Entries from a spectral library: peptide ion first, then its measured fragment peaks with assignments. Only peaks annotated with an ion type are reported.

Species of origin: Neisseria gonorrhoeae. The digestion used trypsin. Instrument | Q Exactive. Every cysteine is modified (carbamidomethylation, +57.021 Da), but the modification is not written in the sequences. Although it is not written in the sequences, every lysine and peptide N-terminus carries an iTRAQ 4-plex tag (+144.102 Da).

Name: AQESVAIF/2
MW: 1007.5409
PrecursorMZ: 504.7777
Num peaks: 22
120.08 40 immonium F
145.11 7 tag ion
166.09 19 y1
188.15 6 a1
216.15 10 b1
258.11 1 internal QE
279.17 4 y2
316.21 3 a2
327.13 2 internal QES-H2O
344.20 18 b2
345.14 2 internal QES
445.25 10 a3
456.22 1 b3-NH3
473.25 55 b3
532.28 10 a4
542.27 90 b4-H2O
560.28 100 b4
631.35 15 a5
641.34 71 b5-H2O
659.35 43 b5
702.39 2 a6
730.38 46 b6
Certainty: secure, 99%